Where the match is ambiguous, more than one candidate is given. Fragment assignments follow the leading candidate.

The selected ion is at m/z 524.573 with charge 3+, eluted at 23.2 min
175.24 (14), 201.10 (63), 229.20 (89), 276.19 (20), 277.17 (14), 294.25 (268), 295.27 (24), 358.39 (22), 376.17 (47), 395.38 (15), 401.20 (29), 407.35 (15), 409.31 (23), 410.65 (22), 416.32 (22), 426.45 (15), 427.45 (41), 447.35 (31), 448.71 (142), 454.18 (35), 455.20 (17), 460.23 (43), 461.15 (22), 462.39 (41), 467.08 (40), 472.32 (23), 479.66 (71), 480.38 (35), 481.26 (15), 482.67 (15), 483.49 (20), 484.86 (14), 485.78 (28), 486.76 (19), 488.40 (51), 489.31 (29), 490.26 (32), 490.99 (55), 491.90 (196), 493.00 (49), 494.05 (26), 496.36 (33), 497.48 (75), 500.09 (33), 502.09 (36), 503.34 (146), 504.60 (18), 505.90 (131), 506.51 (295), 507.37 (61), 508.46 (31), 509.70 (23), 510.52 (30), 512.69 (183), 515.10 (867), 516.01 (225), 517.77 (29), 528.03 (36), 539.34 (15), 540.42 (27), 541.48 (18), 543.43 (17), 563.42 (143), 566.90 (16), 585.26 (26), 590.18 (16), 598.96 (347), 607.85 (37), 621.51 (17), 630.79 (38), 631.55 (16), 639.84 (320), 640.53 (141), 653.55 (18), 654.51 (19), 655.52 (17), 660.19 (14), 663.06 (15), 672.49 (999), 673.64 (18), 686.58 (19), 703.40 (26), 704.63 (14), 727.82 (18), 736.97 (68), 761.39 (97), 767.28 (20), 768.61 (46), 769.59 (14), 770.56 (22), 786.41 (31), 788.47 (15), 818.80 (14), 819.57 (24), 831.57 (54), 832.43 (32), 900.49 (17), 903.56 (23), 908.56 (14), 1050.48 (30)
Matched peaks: 294.25 -> y2 +FK, 409.31 -> y3 +D, 528.03 -> y9++, 563.42 -> y10++ +A, 598.96 -> y11++ +A, 448.71 -> y12+++ +M(+15.99), 736.97 -> y13++ +E, 491.90 -> y13+++, 229.20 -> b2 +VE, 376.17 -> b3 +M(+15.99), 447.35 -> b4 +A, 819.57 -> b8, 639.84 -> b12++, 201.10 -> a2, 672.49 -> y12++ or b7
Call: VEM(+15.99)AAPGM(+15.99)TKDDFK
Confidence: 95%
Alternative assignments: none
Modifications: oxidation on M3 and oxidation on M8; Chemical formula: C66H106N16O24S2; Monoisotopic mass: 1570.7007 Da; Backbone bonds with an ion: 8 of 13; Protein: Hsp20/alpha crystallin family protein (DW011_06320, A0A0P0FDI3); Residues: 45-58; Stretches of unproven order: P6-M8, T9-D11, F13-K14

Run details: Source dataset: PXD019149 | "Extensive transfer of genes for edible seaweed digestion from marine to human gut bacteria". The sample under study is from Bacteroides thetaiotaomicron. Recorded for this sample: strain: 3731. Proteins were digested with trypsin. Data were collected with CID fragmentation on LTQ Orbitrap Classic. Expect fragment mass errors of up to 0.5 m/z.